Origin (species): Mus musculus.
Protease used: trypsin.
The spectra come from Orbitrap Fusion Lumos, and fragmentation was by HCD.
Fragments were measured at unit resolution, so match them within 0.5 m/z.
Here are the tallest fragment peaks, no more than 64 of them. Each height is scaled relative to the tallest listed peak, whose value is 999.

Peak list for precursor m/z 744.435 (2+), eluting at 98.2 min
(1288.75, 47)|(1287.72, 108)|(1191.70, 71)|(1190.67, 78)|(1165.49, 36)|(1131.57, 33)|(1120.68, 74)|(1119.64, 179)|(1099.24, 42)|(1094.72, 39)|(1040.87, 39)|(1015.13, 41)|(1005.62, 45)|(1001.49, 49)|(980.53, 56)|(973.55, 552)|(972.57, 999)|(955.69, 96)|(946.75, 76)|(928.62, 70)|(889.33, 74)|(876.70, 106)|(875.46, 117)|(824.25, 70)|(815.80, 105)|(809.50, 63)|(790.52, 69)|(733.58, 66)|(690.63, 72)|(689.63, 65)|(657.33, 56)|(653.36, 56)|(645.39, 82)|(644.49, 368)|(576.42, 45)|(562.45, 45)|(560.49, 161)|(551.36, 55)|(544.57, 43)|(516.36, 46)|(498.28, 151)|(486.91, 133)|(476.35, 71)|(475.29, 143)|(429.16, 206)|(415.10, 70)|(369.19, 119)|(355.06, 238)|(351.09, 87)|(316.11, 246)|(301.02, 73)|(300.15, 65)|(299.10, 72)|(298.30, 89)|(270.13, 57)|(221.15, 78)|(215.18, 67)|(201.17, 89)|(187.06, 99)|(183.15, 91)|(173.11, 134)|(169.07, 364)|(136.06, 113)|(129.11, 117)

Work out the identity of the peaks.
m/z 875.46: y7
m/z 972.57: y8
m/z 486.91: y8^2
m/z 1119.64: y9
m/z 560.49: y9^2
m/z 1190.67: y10
m/z 1287.72: y11
m/z 644.49: y11^2
m/z 201.17: b2
m/z 298.30: b3
m/z 369.19: b4
m/z 516.36: b5
m/z 183.15: b2-H2O
m/z 351.09: b4-H2O
m/z 173.11: a2
m/z 498.28: y4 or b5-H2O
m/z 136.06: Imm-Y
m/z 973.55: y8 13C
m/z 1120.68: y9 13C
m/z 1191.70: y10 13C
m/z 1288.75: y11 13C

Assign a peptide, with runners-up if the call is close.
SLPAFPTYLPLIR, 0.99

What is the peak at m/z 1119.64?
m/z 1119.64, ion y9, the last 9 residues (FPTYLPLIR), charge 1+.

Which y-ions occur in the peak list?
y7, y8, y9, y10 and y11.

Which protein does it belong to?
Lysosomal-trafficking regulator (Lyst, P97412), residues 2099 to 2111.